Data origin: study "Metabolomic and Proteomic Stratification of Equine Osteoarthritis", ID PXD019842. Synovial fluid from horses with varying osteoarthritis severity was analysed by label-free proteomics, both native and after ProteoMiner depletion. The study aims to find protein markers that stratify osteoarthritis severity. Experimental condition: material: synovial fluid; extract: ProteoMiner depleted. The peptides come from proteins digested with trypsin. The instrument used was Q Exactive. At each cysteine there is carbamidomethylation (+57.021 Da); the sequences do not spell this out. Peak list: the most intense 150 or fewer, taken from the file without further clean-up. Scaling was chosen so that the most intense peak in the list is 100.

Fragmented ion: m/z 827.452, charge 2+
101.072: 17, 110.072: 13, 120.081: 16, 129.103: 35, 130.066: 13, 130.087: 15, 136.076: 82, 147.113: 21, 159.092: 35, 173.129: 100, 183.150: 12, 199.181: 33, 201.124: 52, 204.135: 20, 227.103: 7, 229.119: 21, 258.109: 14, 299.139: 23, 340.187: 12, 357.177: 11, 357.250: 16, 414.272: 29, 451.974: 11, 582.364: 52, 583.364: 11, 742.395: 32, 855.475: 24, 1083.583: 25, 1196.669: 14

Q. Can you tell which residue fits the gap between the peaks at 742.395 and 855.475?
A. gap=113.080; residue=leucine or isoleucine (L/I); residue mass=113.084

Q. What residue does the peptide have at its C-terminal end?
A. K (lysine).

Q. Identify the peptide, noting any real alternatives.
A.
1. TVEGALDILCPAGPIK: 99%

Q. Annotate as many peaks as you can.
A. 129.10 -> y1-H2O, 130.09 -> y1-NH3, 147.11 -> y1, 173.13 -> a2, 201.12 -> b2, 229.12 -> internal VE, 258.11 -> internal EGA, 357.18 -> internal VEGA, 357.25 -> y3, 414.27 -> y4, 582.36 -> y6, 583.36 -> y6+i, 742.40 -> y7, 855.48 -> y8, 1083.58 -> y10, 1196.67 -> y11

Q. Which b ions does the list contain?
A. b2.

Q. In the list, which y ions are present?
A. y1, y3, y4, y6, y7, y8, y10 and y11.